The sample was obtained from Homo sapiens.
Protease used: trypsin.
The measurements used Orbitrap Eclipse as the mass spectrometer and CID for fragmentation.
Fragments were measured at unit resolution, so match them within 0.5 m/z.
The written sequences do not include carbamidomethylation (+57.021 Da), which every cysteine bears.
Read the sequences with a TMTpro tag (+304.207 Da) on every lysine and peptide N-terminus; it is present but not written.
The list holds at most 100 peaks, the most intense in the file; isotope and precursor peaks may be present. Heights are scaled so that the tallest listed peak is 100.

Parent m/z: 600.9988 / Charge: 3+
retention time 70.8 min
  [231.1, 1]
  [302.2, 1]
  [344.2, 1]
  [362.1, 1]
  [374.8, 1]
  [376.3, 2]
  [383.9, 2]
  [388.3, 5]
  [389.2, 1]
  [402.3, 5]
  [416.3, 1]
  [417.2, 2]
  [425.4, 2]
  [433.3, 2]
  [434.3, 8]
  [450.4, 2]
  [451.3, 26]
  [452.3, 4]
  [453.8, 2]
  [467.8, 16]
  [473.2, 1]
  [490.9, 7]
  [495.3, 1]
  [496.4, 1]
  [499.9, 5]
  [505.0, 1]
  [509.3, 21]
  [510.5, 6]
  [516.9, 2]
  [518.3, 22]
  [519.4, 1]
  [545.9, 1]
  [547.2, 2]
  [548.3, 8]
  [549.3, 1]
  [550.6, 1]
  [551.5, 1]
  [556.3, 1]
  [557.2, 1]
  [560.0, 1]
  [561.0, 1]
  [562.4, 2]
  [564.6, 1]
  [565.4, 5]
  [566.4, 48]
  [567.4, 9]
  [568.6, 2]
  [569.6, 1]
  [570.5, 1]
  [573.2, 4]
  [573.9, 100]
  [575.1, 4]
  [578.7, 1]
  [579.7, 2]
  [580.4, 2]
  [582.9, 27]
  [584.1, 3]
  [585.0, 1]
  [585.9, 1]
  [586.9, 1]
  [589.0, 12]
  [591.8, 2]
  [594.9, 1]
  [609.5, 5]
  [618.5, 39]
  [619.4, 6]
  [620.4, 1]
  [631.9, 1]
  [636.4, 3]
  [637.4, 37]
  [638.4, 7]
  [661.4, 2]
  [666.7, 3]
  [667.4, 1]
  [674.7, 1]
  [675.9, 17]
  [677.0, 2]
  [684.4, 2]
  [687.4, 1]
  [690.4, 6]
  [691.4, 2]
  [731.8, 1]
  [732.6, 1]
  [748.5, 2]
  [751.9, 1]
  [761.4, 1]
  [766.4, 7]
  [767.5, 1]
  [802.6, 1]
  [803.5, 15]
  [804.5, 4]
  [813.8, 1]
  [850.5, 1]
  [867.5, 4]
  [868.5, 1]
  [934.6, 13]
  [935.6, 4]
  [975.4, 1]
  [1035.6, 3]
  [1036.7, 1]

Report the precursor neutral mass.
The neutral mass is 1799.975 Da, from (m/z − 1.00728) × 3.

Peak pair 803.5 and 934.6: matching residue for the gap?
They sit 131.1 apart, and that matches methionine (M) (residue mass 131.0).

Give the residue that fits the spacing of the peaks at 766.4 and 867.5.
Spacing 101.1 -> threonine (T), residue mass 101.0.

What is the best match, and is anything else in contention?
* AWGAIMTEADK: 99%

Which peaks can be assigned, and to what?
573.9 -> b8-H2O 2+ | 566.4 -> y2 | 618.5 -> b9 2+ | 637.4 -> y3 | 582.9 -> b8 2+ or y8-H2O 2+ | 451.3 -> y1 | 518.3 -> b7 2+ | 509.3 -> b7-H2O 2+ | 675.9 -> b10 2+ | 467.8 -> b6 2+ | 803.5 -> b5 | 934.6 -> b6 | 567.4 -> y2 M+1 | 766.4 -> y4 | 638.4 -> y3 M+1 | 490.9 -> y6-H2O 2+ | 690.4 -> b4 | 609.5 -> b9-H2O 2+ | 402.3 -> b5 2+ | 499.9 -> y6 2+ | 935.6 -> b6 M+1 | 804.5 -> b5 M+1 | 452.3 -> y1 M+1 | 867.5 -> y5 | 1035.6 -> b7 | 691.4 -> b4 M+1 | 767.5 -> y4 M+1 | 868.5 -> y5 M+1 | 1036.7 -> b7 M+1

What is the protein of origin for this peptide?
Protein kinase C and casein kinase substrate in neurons protein 1 (PACSIN1, Q9BY11), residues 83 to 93.

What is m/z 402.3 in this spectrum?
The peak at m/z 402.3 is b5 2+: the first 5 residues (AWGAI), charge 2+.

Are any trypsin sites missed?
No, none.